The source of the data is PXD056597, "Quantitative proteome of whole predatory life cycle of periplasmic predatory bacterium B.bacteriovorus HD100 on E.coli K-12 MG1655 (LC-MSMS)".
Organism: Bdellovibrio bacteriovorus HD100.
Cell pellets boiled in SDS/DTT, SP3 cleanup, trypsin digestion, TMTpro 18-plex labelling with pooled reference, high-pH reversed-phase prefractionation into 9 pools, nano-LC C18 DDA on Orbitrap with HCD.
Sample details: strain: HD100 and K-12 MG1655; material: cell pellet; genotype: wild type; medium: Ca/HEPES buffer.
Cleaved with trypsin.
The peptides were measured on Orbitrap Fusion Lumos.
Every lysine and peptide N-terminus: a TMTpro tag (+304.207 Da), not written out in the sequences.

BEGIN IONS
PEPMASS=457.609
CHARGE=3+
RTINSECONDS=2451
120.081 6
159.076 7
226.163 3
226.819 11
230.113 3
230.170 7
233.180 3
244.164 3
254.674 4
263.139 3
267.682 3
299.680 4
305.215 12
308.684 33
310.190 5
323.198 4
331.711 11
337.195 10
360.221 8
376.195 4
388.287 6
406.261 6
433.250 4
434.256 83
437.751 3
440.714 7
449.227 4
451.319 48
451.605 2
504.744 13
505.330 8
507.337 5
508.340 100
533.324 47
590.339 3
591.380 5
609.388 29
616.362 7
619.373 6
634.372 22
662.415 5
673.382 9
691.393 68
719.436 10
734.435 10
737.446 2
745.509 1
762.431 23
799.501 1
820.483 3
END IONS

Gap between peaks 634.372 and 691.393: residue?
The spacing of 57.021 matches glycine (G), whose residue mass is 57.021.

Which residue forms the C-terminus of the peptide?
K (lysine).

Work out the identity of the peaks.
y1: 451.319
y1(2+): 226.163
y2: 508.340
y2(2+): 254.674
y3: 609.388
y5: 737.446
b1: 434.256
b2: 533.324
b3: 634.372
b4: 691.393
b5: 762.431
y3-18: 591.380
y4-18: 662.415
y4-18(2+): 331.711
y5-18: 719.436
y5-18(2+): 360.221
y6-18: 820.483
b3-18: 616.362
b4-18: 673.382
a1: 406.261
a2: 505.330
a5: 734.435
parent-18(3+): 451.605
internal TG: 159.076
internal TGA: 230.113
cleaved tag: 305.215

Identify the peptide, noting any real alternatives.
- EVTGATGK (high)